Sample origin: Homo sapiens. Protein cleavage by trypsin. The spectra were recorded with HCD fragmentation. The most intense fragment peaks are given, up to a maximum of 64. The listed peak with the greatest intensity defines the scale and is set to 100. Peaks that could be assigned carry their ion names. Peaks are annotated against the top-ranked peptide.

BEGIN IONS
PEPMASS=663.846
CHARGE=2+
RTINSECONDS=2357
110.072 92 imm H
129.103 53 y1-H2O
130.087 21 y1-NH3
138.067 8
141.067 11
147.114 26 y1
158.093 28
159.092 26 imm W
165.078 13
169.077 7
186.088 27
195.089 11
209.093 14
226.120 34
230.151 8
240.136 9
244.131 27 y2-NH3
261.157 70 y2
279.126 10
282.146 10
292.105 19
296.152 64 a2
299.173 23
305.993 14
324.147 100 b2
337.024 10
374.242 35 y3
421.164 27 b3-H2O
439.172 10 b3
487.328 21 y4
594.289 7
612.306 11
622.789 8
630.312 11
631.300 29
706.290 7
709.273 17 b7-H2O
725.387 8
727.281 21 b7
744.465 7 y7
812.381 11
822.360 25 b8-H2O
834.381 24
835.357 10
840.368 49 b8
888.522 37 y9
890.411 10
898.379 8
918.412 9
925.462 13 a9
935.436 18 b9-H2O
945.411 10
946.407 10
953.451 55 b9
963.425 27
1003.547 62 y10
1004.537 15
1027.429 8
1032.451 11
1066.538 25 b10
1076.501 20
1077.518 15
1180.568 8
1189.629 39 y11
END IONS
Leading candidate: HWN[Deamidated]GSGSLLLNK - confident
Bonds covered: 9 of 11 | Source protein: Leucine-rich repeat-containing protein 36 (LRRC36, Q1X8D7) | Residues: 539-550 | Protein's organism: Homo sapiens | Measured neutral mass: 1325.677 Da | Residues whose order the peaks leave open: G4-S5, G6-S7